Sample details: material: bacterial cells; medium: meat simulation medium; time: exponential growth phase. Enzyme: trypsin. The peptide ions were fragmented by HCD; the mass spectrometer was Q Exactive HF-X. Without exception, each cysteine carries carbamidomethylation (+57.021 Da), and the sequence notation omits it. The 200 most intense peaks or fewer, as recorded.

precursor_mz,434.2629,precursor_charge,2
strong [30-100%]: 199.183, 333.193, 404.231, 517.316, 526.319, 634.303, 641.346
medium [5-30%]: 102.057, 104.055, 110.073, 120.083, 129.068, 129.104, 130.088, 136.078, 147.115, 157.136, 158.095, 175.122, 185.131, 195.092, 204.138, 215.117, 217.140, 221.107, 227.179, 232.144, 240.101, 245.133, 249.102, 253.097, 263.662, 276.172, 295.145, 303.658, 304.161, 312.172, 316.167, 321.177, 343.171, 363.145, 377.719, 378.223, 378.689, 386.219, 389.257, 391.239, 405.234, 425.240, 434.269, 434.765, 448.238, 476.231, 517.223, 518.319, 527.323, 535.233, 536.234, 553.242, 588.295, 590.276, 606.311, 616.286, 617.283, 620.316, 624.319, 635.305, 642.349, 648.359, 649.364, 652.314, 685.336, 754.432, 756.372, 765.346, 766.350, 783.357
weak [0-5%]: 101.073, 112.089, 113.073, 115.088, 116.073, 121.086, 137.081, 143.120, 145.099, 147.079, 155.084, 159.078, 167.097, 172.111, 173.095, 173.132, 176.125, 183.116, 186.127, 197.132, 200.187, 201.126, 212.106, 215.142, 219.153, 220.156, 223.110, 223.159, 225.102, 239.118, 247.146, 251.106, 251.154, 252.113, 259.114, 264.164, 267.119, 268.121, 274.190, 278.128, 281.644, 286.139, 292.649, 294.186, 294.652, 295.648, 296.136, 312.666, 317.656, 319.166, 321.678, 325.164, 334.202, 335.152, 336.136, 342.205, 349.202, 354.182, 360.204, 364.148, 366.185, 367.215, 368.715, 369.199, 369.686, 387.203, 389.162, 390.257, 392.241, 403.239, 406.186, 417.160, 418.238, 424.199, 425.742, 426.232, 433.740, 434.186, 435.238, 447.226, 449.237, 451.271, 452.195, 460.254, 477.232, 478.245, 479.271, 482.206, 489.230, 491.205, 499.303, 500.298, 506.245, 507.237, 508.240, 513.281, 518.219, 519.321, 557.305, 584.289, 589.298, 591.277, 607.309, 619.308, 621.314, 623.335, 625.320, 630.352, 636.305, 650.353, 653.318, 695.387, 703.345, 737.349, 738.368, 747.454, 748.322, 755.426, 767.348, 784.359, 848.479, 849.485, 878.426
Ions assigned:
y1 175.122
y2 276.172
y3 389.257
y4 526.319
y4++ 263.662
y5 641.346
y5++ 321.177
y6 754.432
y6++ 377.719
b2 227.179
b3 342.205
b4 479.271
y1-NH3 158.095
y5-H2O 623.335
y5-NH3 624.319
y5-H2O++ 312.172
y5-NH3++ 312.666
y6-H2O++ 368.715
a2 199.183
a4 451.271
int IDH 366.185
imm H 110.073
imm R-NH3 112.089
y1 M+1 176.125
a2 M+1 200.187
y4++ M+1 264.164
y5++ M+1 321.678
y6++ M+1 378.223
y3 M+1 390.257
y4 M+1 527.323
y5-NH3 M+1 625.320
y5 M+1 642.349
Call: LIDHLTR (0.99)
Modified residues: none; Elemental formula: C38H66N12O11; Intensity explained: 27%; Protein: RNA helicase (deaD, A0A1D2KMV1); Location: 133-139